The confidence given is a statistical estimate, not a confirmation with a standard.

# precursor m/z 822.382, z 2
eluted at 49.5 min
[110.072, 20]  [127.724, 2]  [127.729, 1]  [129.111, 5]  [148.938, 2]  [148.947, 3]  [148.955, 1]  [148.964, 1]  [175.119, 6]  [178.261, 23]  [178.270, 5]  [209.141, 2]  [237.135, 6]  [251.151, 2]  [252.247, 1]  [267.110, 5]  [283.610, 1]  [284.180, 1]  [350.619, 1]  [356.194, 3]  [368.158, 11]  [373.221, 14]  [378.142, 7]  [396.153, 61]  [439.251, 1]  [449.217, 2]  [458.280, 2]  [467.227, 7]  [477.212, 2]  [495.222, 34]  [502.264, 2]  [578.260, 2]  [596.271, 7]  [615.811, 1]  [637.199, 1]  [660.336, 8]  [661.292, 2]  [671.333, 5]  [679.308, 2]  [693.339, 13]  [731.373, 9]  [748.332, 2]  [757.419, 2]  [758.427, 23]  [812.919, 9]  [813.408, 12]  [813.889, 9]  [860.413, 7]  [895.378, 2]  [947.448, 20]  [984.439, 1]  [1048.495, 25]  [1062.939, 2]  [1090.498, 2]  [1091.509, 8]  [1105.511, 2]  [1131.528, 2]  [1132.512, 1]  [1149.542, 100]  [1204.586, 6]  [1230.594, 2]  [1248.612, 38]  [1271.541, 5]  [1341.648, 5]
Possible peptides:
  [+42.0106]-SEHVTTSEASAEPTR | near certain
Mods: acetylation on the N-terminus
Elemental formula: C66H106N20O29
Monoisotopic mass: 1642.7435 Da
Share of listed intensity explained: 74%
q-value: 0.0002
Measured neutral mass: 1642.749 Da
Order taken from the database: S1-E2, S10-A11, P13-T14
Fragment annotation:
110.07: immonium H
175.12: y(1)
209.14: int HV-CO
237.14: int HV
267.11: int EH
356.19: y(3)-NH3
368.16: a(3)
373.22: y(3)
378.14: b(3)-H2O
396.15: b(3)
467.23: a(4)
477.21: b(4)-H2O
495.22: b(4)
502.26: y(4)
578.26: b(5)-H2O
596.27: b(5)
660.34: y(6)
679.31: b(6)-H2O
693.34: y(13)^2
731.37: y(7)
860.41: y(8)
895.38: b(8)-H2O
947.45: y(9)
984.44: b(9)
1048.50: y(10)
1131.53: y(11)-H2O
1132.51: y(11)-NH3
1149.54: y(11)
1230.59: y(12)-H2O
1248.61: y(12)
1271.54: b(12)

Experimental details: This one is from Rhizobium etli CFN 42. Sample details: strain: CFN42; material: bacteroids from root nodules; setting: symbiosis with Phaseolus vulgaris; time: 18 days post-inoculation. For digestion, trypsin was used. Acquired on LTQ with HCD.